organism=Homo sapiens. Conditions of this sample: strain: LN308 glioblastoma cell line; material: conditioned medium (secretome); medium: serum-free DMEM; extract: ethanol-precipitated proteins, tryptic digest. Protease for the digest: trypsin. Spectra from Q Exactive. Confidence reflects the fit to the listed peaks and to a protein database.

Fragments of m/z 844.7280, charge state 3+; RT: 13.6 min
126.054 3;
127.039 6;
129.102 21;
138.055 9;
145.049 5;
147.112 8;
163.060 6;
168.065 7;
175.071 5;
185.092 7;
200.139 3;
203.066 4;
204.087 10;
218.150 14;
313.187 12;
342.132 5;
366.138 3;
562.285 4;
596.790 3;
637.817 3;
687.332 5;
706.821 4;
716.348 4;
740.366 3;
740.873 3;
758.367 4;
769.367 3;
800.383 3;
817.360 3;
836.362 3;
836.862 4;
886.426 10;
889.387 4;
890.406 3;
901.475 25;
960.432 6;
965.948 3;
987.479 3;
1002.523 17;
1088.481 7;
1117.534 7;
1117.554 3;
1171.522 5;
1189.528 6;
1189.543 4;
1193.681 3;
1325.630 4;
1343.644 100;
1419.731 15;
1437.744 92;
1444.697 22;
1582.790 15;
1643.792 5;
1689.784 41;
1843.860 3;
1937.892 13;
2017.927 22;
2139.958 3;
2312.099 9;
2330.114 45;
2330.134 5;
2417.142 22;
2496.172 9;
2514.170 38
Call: DSPSKSSAEAQTPEDTPNKSGAEAK
Probability: 99%
PTMs: none; Elemental formula: C102H166N30O45; Calculated mass: 2531.1623 Da; Share of listed intensity explained: 53%; Cleavages seen: 15 of 24; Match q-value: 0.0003; From protein: Trans-Golgi network integral membrane protein 2 (TGOLN2, O43493); Taxon: Homo sapiens; Precursor neutral mass: 2531.162 Da
Interpreted peaks:
m/z 129.102: y1-18
m/z 147.112: y1
m/z 175.071: a2
m/z 185.092: SP internal
m/z 200.139: y2-18
m/z 203.066: b2
m/z 218.150: y2
m/z 313.187: PSK internal
m/z 342.132: PED internal
m/z 562.285: y6
m/z 889.387: b9
m/z 901.475: y9
m/z 960.432: b10
m/z 965.948: y19^2
m/z 1002.523: y10
m/z 1088.481: b11
m/z 1117.554: y11
m/z 1171.522: b12-18
m/z 1189.528: b12
m/z 1325.630: y13-18
m/z 1343.644: y13
m/z 1444.697: y14
m/z 1643.792: y16
m/z 1843.860: y18
m/z 2017.927: y20
m/z 2312.099: y23-18
m/z 2330.114: y23
m/z 2417.142: y24